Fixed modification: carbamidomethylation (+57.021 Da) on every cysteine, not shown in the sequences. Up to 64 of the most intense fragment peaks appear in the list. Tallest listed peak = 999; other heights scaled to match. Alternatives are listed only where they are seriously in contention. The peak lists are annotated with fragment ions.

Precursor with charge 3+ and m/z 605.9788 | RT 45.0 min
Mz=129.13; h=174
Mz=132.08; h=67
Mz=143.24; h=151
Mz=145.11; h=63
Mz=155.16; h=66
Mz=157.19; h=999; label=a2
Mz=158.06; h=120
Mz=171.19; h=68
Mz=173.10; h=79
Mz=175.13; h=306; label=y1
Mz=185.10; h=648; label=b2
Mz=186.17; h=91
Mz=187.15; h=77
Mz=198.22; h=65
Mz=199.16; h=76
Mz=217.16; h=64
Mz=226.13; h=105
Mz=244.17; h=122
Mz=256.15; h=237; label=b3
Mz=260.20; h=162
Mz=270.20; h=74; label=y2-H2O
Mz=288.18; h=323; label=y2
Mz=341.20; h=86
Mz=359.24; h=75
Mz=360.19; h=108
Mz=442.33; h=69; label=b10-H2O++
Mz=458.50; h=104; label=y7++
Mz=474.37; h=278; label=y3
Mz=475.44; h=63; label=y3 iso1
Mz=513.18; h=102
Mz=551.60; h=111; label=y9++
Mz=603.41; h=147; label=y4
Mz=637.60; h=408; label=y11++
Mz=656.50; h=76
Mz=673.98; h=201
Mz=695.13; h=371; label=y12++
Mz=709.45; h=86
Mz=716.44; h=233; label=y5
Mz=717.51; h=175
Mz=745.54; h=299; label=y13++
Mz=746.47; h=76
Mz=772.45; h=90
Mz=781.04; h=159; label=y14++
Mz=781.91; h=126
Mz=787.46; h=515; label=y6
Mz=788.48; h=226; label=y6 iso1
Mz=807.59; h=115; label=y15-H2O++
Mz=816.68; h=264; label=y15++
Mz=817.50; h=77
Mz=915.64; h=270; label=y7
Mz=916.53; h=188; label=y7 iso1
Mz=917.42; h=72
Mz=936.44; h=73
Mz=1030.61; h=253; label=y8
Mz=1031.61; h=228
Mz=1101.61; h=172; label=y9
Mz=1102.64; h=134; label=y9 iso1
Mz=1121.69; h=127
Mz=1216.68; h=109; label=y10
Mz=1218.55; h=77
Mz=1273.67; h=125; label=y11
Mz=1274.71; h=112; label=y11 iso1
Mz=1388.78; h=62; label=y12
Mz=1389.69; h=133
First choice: ALAATDGDADKAIEWLR
Posterior probability: 0.99
Elemental formula: C79H126N22O27; Precursor mass error: -0.9 ppm; Precursor neutral mass: 1814.915 Da; Residues the ladder does not order: A1-L2

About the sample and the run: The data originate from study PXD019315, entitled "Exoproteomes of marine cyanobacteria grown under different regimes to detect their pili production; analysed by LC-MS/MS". Sample origin: Synechococcus sp. Experimental condition: strain: WH7803; genotype: wild type; medium: ASW medium. The protein sample was treated with trypsin for digestion. Fragmentation was carried out by HCD, with Orbitrap Fusion as the instrument. Fragment masses are of low resolution, good to about 0.5 m/z.